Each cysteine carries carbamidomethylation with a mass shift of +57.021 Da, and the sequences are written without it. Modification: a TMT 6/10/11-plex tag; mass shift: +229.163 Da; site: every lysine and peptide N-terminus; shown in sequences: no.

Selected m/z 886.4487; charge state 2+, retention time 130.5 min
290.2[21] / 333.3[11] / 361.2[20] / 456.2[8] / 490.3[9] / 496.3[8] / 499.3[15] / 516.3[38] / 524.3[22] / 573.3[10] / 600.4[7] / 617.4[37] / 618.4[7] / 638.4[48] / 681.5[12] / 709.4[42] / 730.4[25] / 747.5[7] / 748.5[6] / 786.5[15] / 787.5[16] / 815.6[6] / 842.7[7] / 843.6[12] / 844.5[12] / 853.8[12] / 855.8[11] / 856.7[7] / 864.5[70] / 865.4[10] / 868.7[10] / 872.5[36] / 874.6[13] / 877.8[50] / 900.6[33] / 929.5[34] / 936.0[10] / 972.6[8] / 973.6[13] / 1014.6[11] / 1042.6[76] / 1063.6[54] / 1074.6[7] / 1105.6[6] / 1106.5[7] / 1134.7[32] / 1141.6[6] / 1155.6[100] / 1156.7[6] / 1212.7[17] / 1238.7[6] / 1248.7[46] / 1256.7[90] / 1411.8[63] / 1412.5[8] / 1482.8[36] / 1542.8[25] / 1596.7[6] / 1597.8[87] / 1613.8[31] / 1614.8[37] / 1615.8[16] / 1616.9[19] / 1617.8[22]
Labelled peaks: y2 290.2 | a1 333.3 | b1 361.2 | a2 496.3 | y4-NH3 499.3 | y4 516.3 | b2 524.3 | y5-NH3 600.4 | y5 617.4 | y5 isotope 618.4 | b3 638.4 | a4 681.5 | b4 709.4 | y6 730.4 | y7 843.6 | b5 872.5 | precursor-H2O²⁺ 877.8 | y8 900.6 | b6 929.5 | a7 1014.6 | b7 1042.6 | y9 1063.6 | y10 1134.7 | b8 1155.6 | b8 isotope 1156.7 | b9-H2O 1238.7 | y11 1248.7 | b9 1256.7 | y12 1411.8 | b11 1482.8 | b12 1597.8
Likeliest peptide: MYNAYGLITPEDR - 0.99
Mass error: +0.8 ppm | Matched intensity: 70% | From protein: Lysine-specific demethylase 3A (KDM3A, Q9Y4C1) | Organism: Homo sapiens

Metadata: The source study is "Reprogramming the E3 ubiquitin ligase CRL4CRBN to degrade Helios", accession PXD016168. The specimen is from Homo sapiens. The sample: run type: fraction series; strain: Jurkat; material: cells; health: T-cell acute lymphoblastic leukemia cell line; time: 4 hours; tmt channels: vehicle (DMSO) x3, ALV1 1 µM, ALV2 1 µM; fraction: 13. The digestion used trypsin. Run on Orbitrap Fusion Lumos, fragmented with CID. Fragment tolerance: 0.5 m/z.